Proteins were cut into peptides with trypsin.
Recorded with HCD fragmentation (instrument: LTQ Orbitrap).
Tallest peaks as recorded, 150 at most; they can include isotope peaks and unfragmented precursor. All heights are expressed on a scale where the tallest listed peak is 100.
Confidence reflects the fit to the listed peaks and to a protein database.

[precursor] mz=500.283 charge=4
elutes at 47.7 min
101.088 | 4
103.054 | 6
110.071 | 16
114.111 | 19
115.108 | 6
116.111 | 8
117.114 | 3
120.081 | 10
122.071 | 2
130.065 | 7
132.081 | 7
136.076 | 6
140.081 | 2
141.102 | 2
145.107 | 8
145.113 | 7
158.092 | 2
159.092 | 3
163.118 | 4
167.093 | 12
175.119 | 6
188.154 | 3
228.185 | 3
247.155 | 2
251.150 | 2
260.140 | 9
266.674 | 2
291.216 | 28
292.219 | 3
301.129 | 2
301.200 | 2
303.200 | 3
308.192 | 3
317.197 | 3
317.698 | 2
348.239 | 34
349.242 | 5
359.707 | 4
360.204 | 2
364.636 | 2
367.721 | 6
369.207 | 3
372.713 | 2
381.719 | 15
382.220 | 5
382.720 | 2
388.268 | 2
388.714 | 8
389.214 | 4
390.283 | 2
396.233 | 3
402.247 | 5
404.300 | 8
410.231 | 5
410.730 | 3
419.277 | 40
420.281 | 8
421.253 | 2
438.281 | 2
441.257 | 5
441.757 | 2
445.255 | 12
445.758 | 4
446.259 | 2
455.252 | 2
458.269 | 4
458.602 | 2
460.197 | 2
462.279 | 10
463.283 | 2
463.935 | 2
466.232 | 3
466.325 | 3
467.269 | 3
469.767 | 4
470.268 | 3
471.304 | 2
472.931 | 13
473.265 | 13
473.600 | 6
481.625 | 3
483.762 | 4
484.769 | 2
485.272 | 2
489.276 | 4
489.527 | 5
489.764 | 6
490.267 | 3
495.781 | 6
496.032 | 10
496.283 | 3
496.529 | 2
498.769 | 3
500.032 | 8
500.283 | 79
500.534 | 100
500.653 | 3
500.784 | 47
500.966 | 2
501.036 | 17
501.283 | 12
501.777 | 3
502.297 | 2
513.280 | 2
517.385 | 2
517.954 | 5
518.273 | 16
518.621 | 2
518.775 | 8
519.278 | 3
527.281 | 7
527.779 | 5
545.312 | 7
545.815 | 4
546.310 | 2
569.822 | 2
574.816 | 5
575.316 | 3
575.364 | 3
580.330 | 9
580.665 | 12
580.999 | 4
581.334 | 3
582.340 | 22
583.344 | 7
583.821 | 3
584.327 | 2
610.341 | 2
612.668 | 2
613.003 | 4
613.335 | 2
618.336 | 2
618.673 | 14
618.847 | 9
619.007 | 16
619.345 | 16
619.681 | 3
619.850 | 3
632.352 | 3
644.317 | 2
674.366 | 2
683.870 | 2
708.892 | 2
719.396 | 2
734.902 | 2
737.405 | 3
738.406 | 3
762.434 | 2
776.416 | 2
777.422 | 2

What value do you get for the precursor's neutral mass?
Computed: 1997.103 Da. Method: (m/z − 1.00728) × 4.

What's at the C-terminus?
Lysine, K.

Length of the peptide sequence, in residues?
A total of 13 residues.

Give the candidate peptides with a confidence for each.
{"[+144.1021]-DK[+144.1021]TEFSIIH[+57.0215]YAGK[+144.1021]": "85%"}

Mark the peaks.
110.071 → Imm-H
114.111 → reporter ion
115.108 → reporter ion
116.111 → reporter ion
117.114 → reporter ion
120.081 → Imm-F
136.076 → Imm-Y
260.140 → b1
266.674 → b2++
291.216 → y1
292.219 → y1 iso1
308.192 → b3-H2O++
317.197 → b3++
317.698 → b3++ iso1
348.239 → y2
349.242 → y2 iso1
372.713 → b4-H2O++
381.719 → b4++
382.220 → b4++ iso1
382.720 → b4++ iso2
388.714 → y5++
389.214 → y5++ iso1
402.247 → y3-NH3
419.277 → y3
420.281 → y3 iso1
445.255 → y6++
445.758 → y6++ iso1
446.259 → y6++ iso2
455.252 → b5++
472.931 → b9+++
473.265 → b9+++ iso1
473.600 → b9+++ iso2
489.764 → b6-H2O++
490.267 → b6-H2O++ iso1
495.781 → parent-H2O++++
496.032 → parent-NH3++++
496.283 → parent-NH3++++ iso1
496.529 → parent-NH3++++ iso2
500.283 → parent++++
500.534 → parent++++ iso1
500.784 → parent++++ iso2
501.036 → parent++++ iso3
527.281 → b10+++
545.312 → y8++
545.815 → y8++ iso1
580.330 → y12+++
580.665 → y12+++ iso1
580.999 → y12+++ iso2
581.334 → y12+++ iso3
582.340 → y4
583.344 → y4 iso1
610.341 → y9-NH3++
618.847 → y9++
674.366 → y10-H2O++
708.892 → b9++
762.434 → b4
776.416 → y5
777.422 → y5 iso1